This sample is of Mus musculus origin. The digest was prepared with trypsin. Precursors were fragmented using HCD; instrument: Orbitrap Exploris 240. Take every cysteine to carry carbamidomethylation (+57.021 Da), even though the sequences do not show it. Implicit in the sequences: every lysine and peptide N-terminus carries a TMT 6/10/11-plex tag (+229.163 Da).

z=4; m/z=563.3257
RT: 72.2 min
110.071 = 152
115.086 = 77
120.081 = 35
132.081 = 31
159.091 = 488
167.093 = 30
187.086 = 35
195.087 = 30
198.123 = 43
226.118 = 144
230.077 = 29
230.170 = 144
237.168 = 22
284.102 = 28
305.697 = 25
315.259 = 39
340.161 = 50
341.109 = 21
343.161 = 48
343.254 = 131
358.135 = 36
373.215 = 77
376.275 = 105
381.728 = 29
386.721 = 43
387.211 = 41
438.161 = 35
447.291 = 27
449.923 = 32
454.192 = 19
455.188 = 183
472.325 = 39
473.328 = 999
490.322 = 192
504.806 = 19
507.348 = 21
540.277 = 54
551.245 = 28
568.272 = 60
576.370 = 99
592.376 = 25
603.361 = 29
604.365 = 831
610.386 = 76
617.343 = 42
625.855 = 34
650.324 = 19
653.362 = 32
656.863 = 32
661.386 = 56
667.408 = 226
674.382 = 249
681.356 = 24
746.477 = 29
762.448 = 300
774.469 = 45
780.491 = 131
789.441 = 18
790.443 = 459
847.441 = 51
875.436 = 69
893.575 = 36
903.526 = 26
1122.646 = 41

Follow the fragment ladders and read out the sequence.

The precursor, m/z 563.3257 with charge state 4+, has neutral mass 2249.274 Da.

From a start of water plus a proton (19.018), the y ions read from the C-terminal end:
y1 376.275: +357.257 = K(+229.16)
y2 473.328: +97.053 = P
y3 610.386: +137.058 = H
y4 667.408: +57.022 = G
y5 780.491: +113.083 = L/I
y6 893.575: +113.084 = L/I
y8 1122.646: +229.071 = a gap that fits D + N (order open)
The gap from the last y ion to the whole peptide (MH+) is 1127.63, which corresponds to a gap, not read here

b ions: N-terminus first, starting mass one proton (1.007):
b1 343.254: +342.247 = L/I with the terminal +229.16
b2 490.322: +147.068 = F
b3 604.365: +114.043 = N
b4 790.443: +186.078 = W
b5 903.526: +113.083 = L/I

b 903.526 plus y 1122.646 differs from the neutral mass plus two protons by 225.12 = a gap that fits P + Q (order open)

That gives LFNWL[225.12 Da][229.071 Da]LLGHPK; these steps do not settle the rest. Any L could be I.

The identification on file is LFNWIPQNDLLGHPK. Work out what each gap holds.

Gap 225.12 -> PQ (225.111)
Gap 229.071 -> ND (229.070)
The peptide's calculated mass is 2249.273 Da.

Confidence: 0.99
Peaks accounted for: 473.328 [y(2)] | 604.365 [b(3)] | 159.091 [imm W] | 790.443 [b(4)] | 762.448 [a(4)] | 674.382 [y(10) 2+] | 667.408 [y(4)] | 490.322 [b(2)] | 455.188 [int(PQND)] | 110.071 [imm H] | 226.118 [int(PQ)] | 230.170 [cleaved tag] | 343.254 [b(1)] | 780.491 [y(5)] | 376.275 [y(1)] | 576.370 [a(3)] | 610.386 [y(3)] | 568.272 [int(PQNDL)] | 340.161 [int(PQN)] | 343.161 [int(NDL)] | 198.123 [int(PQ-CO)] | 617.343 [y(9)-NH3 2+] | 1122.646 [y(8)] | 315.259 [a(1)] | 358.135 [int(QND)] | 893.575 [y(6)] | 120.081 [imm F] | 625.855 [y(9) 2+] | 449.923 [y(10) 3+] | 195.087 [int(GH)] | 167.093 [int(GH-CO)] | 230.077 [int(ND)] | 447.291 [y(6) 2+] | 903.526 [b(5)] | 592.376 [y(3)-H2O] | 305.697 [y(3) 2+] | 681.356 [int(PQNDLL)] | 237.168 [y(2) 2+] | 504.806 [y(7) 2+]